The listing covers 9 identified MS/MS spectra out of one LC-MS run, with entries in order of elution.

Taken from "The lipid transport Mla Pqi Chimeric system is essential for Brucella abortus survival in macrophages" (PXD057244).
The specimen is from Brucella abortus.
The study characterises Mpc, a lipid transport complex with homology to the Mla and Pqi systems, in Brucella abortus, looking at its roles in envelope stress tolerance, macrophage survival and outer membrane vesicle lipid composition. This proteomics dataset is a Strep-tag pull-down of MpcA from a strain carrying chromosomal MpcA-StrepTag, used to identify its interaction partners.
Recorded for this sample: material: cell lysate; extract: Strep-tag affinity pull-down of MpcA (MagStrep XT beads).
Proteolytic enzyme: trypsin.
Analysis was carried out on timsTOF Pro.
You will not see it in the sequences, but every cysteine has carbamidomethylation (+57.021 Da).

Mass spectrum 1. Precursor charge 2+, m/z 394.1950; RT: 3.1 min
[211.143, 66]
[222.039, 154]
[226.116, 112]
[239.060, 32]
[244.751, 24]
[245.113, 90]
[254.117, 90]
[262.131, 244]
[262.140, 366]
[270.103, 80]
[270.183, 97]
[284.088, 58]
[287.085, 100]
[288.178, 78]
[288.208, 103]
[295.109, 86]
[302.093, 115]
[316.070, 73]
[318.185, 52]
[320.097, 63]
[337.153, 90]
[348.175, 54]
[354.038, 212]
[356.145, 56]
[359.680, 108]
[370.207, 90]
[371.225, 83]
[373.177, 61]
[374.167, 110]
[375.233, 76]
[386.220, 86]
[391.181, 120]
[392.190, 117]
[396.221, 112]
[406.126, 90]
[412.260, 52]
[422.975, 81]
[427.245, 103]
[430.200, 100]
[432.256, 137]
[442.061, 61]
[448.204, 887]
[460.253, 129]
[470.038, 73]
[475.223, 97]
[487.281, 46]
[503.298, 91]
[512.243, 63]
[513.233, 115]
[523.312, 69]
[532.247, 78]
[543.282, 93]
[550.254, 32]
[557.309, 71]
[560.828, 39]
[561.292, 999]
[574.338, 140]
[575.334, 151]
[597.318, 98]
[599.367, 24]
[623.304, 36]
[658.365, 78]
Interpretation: EPLGEDK
How sure: 95%
Precursor error: -0.6 ppm; Backbone bonds with an ion: 4 of 6; Order not fixed by the main ion series: E1-P2, D6-K7
Ions assigned: 561.292 [y5], 448.204 [y4], 262.140 [y2], 391.181 [y3], 430.200 [y4-H2O], 543.282 [y5-H2O], 245.113 [y2-NH3], 373.177 [y3-H2O]

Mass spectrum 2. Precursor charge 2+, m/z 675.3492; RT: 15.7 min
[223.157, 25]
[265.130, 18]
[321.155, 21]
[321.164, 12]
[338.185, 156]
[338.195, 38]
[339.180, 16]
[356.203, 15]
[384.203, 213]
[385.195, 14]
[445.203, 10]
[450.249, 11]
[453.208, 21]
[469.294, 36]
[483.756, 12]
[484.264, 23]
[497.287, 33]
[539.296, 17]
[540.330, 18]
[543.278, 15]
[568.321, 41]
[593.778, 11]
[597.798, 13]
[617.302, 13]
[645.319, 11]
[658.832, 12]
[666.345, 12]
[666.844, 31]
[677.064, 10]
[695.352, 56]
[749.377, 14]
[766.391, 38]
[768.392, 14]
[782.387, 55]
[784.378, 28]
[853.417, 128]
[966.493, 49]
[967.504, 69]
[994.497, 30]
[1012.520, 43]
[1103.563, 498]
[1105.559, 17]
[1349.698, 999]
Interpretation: FVHLASNKDYR
How sure: 99%
Precursor error: -3.7 ppm; Backbone bonds with an ion: 7 of 10; Order not fixed by the main ion series: F1-V2, N7-K8, Y10-R11
Ions assigned: 1349.698 [p], 1103.563 [y9], 384.203 [b3], 338.185 [y2], 853.417 [y7], 695.352 [y5], 782.387 [y6], 966.493 [y8], 1012.520 [b9], 568.321 [b5], 469.294 [a4], 497.287 [b4], 666.844 [p-NH3(2+)], 994.497 [b9-H2O], 453.208 [y3], 321.155 [y2-NH3], 540.330 [a5], 356.203 [a3], 543.278 [y9-H2O(2+)], 483.756 [y8(2+)], 666.345 [p-H2O(2+)], 445.203 [SNKD internal]

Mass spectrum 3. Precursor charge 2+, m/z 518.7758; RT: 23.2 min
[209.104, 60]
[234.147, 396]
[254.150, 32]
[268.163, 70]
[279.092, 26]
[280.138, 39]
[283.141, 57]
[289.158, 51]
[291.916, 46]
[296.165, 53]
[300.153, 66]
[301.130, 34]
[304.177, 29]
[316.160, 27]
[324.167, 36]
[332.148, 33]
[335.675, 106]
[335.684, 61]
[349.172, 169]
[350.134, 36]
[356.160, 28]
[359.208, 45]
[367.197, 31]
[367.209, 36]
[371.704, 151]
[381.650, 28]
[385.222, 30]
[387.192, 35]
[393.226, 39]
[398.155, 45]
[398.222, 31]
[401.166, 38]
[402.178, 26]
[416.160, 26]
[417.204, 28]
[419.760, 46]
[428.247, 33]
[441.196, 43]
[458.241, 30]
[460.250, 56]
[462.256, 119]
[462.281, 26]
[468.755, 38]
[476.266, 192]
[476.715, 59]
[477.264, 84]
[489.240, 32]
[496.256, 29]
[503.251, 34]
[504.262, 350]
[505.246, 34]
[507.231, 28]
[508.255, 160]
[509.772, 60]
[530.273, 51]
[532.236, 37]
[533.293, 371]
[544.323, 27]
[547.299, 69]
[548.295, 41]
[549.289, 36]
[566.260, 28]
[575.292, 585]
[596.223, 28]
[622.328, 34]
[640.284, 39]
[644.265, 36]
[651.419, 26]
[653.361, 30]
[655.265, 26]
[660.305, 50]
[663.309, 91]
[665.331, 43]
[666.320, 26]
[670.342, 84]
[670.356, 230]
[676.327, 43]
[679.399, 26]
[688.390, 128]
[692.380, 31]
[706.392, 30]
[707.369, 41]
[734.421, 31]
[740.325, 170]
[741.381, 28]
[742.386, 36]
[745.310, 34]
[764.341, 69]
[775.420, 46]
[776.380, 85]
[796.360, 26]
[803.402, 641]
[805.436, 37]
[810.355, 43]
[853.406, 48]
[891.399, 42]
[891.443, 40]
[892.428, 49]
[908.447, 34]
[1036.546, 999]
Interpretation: (pyro)-QALAHAIDSK
How sure: 99%
Precursor error: +2.1 ppm; Backbone bonds with an ion: 6 of 9; Order not fixed by the main ion series: Q1-L3, S9-K10
Ions assigned: 1036.546 [p], 803.402 [b8], 575.292 [b6], 234.147 [y2], 533.293 [y5], 504.262 [b5], 670.356 [y6], 349.172 [y3], 688.390 [b7], 462.256 [y4], 268.163 [a3], 547.299 [a6], 335.684 [y6(2+)], 209.104 [AH internal], 509.772 [p-H2O(2+)], 296.165 [b3], 280.138 [AHA internal], 393.226 [ALAH internal], 332.148 [y3-NH3], 367.197 [b4], 741.381 [y7]

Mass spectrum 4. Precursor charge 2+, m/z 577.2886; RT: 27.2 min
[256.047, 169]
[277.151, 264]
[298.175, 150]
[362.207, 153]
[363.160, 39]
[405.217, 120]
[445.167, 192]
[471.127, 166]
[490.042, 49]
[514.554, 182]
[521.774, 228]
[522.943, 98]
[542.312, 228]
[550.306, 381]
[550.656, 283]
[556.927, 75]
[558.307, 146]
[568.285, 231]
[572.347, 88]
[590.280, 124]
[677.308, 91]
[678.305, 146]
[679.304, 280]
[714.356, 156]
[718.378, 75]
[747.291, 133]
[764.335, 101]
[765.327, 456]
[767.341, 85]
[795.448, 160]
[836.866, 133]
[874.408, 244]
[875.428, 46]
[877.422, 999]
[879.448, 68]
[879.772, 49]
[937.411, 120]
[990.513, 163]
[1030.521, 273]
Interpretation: YILSGMNAER
How sure: 90%
Precursor error: +2.5 ppm; Backbone bonds with an ion: 4 of 9; Order not fixed by the main ion series: G5-R10
Ions assigned: 877.422 [y8], 277.151 [b2], 568.285 [p-H2O(2+)], 990.513 [y9], 764.335 [y7], 677.308 [y6]

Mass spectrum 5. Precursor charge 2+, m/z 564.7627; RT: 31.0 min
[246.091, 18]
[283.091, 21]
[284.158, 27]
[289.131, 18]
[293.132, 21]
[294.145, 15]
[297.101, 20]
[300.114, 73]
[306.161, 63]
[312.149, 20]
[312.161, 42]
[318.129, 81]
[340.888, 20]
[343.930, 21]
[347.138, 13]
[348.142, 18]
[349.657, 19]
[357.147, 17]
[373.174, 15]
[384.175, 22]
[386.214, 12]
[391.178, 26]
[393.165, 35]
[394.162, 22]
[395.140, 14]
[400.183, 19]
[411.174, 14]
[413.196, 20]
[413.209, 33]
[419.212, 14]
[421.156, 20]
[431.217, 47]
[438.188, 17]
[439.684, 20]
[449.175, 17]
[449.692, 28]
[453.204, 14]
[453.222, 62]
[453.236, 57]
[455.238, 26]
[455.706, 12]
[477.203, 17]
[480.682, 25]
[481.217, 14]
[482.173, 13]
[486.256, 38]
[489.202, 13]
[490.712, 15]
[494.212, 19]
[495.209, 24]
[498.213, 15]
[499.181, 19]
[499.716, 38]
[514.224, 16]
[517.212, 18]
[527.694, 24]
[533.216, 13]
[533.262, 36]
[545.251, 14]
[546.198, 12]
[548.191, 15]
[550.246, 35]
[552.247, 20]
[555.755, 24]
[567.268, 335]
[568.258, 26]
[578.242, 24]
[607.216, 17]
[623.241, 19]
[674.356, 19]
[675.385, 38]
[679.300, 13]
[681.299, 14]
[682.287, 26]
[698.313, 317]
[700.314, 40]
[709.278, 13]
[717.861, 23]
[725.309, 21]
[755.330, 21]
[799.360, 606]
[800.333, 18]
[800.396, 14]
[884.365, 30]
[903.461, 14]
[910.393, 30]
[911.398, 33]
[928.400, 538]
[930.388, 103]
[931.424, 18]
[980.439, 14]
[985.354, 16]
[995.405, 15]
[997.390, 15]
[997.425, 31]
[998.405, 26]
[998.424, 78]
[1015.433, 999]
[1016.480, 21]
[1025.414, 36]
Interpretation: ISETMNFMR
How sure: 99%
Precursor error: +0.4 ppm; Backbone bonds with an ion: 7 of 8; Order not fixed by the main ion series: M8-R9
Ions assigned: 1015.433 [y8], 799.360 [y6], 928.400 [y7], 567.268 [y4], 698.313 [y5], 318.129 [SET internal], 306.161 [y2], 453.222 [y3], 431.217 [b4], 312.161 [b3-H2O], 499.716 [y8-NH3(2+)], 550.246 [y4-NH3], 911.398 [y7-H2O isotope], 413.209 [b4-H2O], 997.425 [y8-H2O], 910.393 [y7-H2O], 998.405 [y8-NH3], 391.178 [y6-H2O(2+)], 555.755 [p-H2O(2+)], 349.657 [y5(2+)], 400.183 [y6(2+)], 246.091 [MN internal], 289.131 [y2-NH3], 347.138 [TMN internal], 455.706 [y7-H2O(2+)]

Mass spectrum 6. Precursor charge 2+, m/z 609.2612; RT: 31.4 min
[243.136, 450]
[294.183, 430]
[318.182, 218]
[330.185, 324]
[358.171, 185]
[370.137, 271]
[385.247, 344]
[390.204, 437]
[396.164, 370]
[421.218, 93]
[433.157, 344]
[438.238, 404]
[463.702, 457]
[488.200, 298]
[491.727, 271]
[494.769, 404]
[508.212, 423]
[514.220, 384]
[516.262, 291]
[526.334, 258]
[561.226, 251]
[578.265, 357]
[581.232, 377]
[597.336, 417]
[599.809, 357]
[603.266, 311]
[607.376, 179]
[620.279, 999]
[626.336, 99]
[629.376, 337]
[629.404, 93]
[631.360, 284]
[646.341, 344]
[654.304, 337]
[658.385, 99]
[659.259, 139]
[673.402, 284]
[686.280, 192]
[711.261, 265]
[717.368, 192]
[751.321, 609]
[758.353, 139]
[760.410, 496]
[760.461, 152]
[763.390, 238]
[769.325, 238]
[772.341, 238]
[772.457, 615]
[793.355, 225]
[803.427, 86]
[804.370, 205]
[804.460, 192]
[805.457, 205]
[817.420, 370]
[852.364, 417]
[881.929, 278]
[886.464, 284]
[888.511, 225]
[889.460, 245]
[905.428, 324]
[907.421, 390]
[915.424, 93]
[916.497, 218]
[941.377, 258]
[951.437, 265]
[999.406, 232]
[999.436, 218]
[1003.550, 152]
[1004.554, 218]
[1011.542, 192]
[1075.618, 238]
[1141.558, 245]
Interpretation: AM(ox)FTMMNEAR
How sure: 90%
Precursor error: +3.3 ppm; Backbone bonds with an ion: 4 of 9; Order not fixed by the main ion series: A1-M2, M6-R10
Ions assigned: 620.279 [y5], 751.321 [y6], 852.364 [y7], 603.266 [y5-NH3], 711.261 [b6-H2O], 999.436 [y8], 358.171 [y3-NH3]

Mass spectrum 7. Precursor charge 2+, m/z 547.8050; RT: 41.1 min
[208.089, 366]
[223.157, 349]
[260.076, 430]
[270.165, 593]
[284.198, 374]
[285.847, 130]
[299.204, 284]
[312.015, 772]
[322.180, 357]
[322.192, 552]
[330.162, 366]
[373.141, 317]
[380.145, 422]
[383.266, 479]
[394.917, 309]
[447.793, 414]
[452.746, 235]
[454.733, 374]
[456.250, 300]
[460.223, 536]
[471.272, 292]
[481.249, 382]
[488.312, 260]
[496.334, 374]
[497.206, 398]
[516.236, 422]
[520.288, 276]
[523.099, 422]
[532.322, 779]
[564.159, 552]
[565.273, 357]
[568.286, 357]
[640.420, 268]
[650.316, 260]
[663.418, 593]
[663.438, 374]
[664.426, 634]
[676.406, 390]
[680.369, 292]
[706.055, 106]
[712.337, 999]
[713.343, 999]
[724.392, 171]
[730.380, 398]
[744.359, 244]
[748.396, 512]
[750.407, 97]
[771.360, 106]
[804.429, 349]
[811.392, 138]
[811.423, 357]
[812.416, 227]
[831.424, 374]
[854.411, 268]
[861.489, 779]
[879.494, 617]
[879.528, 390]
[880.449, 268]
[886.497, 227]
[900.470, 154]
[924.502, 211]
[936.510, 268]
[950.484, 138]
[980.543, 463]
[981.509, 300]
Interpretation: IGIVFQDFR
How sure: 90%
Precursor error: +3.1 ppm; Backbone bonds with an ion: 6 of 8; Order not fixed by the main ion series: Q6-D7, F8-R9
Ions assigned: 712.337 [y5], 322.192 [y2], 383.266 [b4], 284.198 [b3], 565.273 [y4], 811.423 [y6], 981.509 [y8], 924.502 [y7]

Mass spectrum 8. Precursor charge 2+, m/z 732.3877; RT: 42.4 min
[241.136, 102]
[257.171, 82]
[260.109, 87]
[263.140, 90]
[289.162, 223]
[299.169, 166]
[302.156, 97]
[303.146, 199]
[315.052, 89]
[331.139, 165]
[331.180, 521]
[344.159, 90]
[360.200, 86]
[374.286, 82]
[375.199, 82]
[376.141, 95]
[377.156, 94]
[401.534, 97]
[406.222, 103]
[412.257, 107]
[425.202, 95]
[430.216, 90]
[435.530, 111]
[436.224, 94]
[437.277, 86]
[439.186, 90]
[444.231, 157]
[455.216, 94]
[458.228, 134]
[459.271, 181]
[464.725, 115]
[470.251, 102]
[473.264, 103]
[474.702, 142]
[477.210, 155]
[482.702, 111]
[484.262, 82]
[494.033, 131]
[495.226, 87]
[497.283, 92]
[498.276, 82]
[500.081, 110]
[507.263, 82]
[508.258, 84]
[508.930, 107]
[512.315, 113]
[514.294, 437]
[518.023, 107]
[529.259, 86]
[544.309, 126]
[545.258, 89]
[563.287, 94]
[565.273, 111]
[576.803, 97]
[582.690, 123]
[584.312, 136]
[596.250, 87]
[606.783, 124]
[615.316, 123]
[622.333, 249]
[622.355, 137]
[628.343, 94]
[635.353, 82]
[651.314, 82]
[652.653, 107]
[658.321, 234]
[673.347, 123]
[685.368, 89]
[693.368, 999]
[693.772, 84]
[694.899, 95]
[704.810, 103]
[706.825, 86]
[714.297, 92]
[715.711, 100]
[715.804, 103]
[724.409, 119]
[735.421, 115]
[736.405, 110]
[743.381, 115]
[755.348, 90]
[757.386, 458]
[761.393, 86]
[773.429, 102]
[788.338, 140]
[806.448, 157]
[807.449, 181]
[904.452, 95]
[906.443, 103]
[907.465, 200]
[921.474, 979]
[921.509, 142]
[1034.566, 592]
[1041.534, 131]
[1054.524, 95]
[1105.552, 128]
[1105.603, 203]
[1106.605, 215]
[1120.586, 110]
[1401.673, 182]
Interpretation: MGAVALDLAYVAGGR
How sure: 99%
Precursor error: +0.4 ppm; Backbone bonds with an ion: 10 of 14; Order not fixed by the main ion series: M1-A3, G13-R15
Ions assigned: 693.368 [y7], 921.474 [y9], 1034.566 [y10], 622.333 [y6], 658.321 [b7], 289.162 [y3], 1106.605 [y11 isotope], 1105.603 [y11], 459.271 [y5], 299.169 [GAVA internal], 806.448 [y8], 544.309 [y11-H2O(2+)], 904.452 [y9-NH3], 430.216 [b5], 260.109 [b3], 360.200 [y4]

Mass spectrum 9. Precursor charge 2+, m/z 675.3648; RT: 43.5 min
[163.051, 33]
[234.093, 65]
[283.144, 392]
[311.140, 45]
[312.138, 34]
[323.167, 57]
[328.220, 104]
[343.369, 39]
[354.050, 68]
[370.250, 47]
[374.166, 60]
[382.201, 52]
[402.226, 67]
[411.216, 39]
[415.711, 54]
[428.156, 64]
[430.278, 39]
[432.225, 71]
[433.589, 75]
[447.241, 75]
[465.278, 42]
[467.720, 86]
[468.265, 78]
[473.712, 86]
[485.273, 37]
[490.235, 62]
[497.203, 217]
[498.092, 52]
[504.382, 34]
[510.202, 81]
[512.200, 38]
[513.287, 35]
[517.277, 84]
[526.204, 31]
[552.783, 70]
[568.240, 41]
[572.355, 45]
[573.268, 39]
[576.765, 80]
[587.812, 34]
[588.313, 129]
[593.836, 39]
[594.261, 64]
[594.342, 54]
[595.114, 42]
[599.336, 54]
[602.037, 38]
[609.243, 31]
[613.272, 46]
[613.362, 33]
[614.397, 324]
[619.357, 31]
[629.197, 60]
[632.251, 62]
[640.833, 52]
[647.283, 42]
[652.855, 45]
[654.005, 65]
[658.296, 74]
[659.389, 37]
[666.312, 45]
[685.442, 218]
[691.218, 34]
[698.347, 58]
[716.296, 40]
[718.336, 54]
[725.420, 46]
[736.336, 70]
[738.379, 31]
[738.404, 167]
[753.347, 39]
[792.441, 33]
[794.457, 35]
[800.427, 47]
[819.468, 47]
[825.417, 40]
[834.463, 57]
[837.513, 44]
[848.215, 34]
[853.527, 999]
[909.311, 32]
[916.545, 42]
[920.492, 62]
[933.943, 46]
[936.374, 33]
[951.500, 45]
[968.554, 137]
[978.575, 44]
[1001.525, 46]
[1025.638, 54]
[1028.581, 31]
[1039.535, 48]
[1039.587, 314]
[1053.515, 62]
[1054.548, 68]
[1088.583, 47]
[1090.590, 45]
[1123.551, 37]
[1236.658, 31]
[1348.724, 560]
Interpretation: YFADPAAAIAALR
How sure: 99%
Precursor error: +0.8 ppm; Backbone bonds with an ion: 8 of 12; Order not fixed by the main ion series: A8-I9, A10-R13
Ions assigned: 853.527 [y9], 283.144 [a2], 614.397 [y6], 1039.587 [y11], 685.442 [y7], 497.203 [b4], 968.554 [y10], 736.336 [b7], 594.261 [b5], 594.342 [y12(2+) isotope], 311.140 [b2], 647.283 [b6-H2O], 430.278 [y4], 593.836 [y12(2+)]